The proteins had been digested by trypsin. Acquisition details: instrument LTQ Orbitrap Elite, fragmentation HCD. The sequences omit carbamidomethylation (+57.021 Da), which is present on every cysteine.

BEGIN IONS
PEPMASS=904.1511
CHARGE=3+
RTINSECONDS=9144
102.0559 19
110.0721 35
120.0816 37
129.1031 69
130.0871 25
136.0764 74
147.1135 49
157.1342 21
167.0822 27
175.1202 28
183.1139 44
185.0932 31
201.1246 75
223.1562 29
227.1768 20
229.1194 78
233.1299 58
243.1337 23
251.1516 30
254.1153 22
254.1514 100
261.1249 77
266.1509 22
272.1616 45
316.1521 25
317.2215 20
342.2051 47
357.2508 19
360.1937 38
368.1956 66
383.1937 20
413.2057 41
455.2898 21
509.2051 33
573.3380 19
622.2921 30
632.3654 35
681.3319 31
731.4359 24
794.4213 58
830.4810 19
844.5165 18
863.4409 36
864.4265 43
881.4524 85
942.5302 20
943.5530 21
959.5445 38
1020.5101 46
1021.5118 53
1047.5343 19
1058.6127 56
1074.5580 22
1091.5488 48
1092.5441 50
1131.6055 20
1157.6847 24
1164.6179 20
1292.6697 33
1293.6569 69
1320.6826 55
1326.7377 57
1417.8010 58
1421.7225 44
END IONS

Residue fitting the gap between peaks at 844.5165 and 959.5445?
Measured gap 115.0280 versus residue mass 115.0269: a match to aspartate (D).

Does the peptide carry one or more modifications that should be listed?
Negative.

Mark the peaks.
102.0559 is immonium E, 110.0721 is immonium H, 129.1031 is y1-H2O, 130.0871 is y1-NH3, 136.0764 is immonium Y, 147.1135 is y1, 223.1562 is a2, 251.1516 is b2, 254.1514 is internal IAS-H2O, 272.1616 is internal IAS, 316.1521 is internal SVE, 317.2215 is y3, 360.1937 is internal PYV, 413.2057 is internal PSVE, 632.3654 is y6, 681.3319 is b7, 731.4359 is y7, 794.4213 is b8, 844.5165 is y8, 863.4409 is b9-H2O, 864.4265 is b9-NH3, 881.4524 is b9, 942.5302 is y9-NH3, 959.5445 is y9, 1047.5343 is b11-H2O, 1058.6127 is y10, 1074.5580 is b21-H2O(2+), 1157.6847 is y11, 1164.6179 is b12, 1293.6569 is b13, 1417.8010 is y13

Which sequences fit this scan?
HIASTNGLSPSVEPYVVDLVSEVAVK
Reliability: confident

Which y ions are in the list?
y1, y3, y6, y7, y8, y9, y10, y11 and y13.

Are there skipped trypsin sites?
No site was missed.

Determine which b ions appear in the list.
b2, b7, b8, b9, b12 and b13.